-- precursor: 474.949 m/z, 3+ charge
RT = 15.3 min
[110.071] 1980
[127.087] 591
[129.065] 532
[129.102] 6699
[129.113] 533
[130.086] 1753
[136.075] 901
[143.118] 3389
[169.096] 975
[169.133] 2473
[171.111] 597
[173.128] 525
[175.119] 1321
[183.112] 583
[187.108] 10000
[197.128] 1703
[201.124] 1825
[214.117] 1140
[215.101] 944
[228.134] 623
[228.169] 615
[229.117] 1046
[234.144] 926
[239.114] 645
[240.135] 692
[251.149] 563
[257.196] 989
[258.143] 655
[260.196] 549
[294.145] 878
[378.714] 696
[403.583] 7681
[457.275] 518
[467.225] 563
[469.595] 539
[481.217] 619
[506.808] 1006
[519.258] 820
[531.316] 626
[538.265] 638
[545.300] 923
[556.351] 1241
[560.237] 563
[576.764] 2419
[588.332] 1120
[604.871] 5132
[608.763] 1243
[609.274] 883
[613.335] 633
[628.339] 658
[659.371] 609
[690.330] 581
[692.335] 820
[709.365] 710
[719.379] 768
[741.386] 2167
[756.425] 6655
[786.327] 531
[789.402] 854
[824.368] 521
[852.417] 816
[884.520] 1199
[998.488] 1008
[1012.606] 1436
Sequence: DVPVKKPAGPSISK (0.99)
Modified residues: none
Bonds covered: 9 of 13
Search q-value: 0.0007
Identified fragments:
| m/z | ion |
|---|---|
| 129.102 | y1-H2O |
| 130.086 | y1-NH3 |
| 187.108 | a2 |
| 215.101 | b2 |
| 234.144 | y2 |
| 294.145 | b3-H2O |
| 378.714 | y8^2+ |
| 403.583 | y12^3+ |
| 506.808 | y10^2+ |
| 531.316 | y5 |
| 556.351 | y11^2+ |
| 588.332 | y6 |
| 604.871 | y12^2+ |
| 659.371 | y7 |
| 756.425 | y8 |
| 884.520 | y9 |
| 1012.606 | y10 |

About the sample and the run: Protein digestion was performed with trypsin. Spectra from Orbitrap Fusion Lumos, fragmentation method HCD.